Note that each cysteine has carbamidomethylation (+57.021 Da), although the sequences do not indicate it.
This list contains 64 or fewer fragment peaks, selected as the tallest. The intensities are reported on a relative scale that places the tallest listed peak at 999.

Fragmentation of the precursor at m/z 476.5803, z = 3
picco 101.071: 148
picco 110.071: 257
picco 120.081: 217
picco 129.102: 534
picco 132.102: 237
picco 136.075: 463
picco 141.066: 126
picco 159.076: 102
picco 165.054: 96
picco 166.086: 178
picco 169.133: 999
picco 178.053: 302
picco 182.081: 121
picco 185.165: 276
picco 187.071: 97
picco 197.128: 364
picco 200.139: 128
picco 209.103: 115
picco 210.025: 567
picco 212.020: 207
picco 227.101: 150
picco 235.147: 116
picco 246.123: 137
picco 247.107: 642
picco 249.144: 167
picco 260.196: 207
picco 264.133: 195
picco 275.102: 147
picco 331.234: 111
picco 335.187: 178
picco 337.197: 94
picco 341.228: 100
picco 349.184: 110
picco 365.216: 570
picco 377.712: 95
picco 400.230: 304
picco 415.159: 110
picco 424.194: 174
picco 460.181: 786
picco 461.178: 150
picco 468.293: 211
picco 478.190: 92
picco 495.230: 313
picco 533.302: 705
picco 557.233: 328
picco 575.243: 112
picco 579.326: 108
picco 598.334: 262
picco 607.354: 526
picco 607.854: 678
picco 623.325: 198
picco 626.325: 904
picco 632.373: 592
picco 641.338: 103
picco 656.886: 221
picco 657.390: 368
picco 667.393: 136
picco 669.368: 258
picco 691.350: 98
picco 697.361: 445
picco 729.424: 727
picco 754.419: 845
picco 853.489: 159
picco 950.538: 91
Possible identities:
1. QYADPVSAQHAKL	99%
Chemical formula: C63H98N18O20
Calculated mass: 1426.7205 Da
Bond coverage: 8 of 12
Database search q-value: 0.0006
Protein match: Polypyrimidine tract-binding protein 1 (PTBP1, P26599)
Residues: 227-239
Organism: Homo sapiens
Observed mass: 1426.719 Da
Peak assignments: 101.071 a1, 110.071 imm(H), 132.102 y1, 136.075 imm(Y), 260.196 y2, 264.133 a2, 275.102 b2-NH3, 331.234 y3, 337.197 internal-HAK, 377.712 y7++, 424.194 internal-SAQH, 460.181 b4-H2O, 468.293 y4, 478.190 b4, 557.233 b5-H2O, 575.243 b5, 579.326 y5-NH3, 641.338 y12-H2O++, 667.393 y6, 754.419 y7, 853.489 y8, 950.538 y9

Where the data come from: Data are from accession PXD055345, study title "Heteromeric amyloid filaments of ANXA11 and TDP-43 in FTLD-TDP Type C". Species: Homo sapiens. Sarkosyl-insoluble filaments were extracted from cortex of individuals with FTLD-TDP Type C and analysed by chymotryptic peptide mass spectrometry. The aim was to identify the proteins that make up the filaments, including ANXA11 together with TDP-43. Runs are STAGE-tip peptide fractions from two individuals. The protease here was chymotrypsin. Mass spectrometer Q Exactive Plus, fragmentation HCD.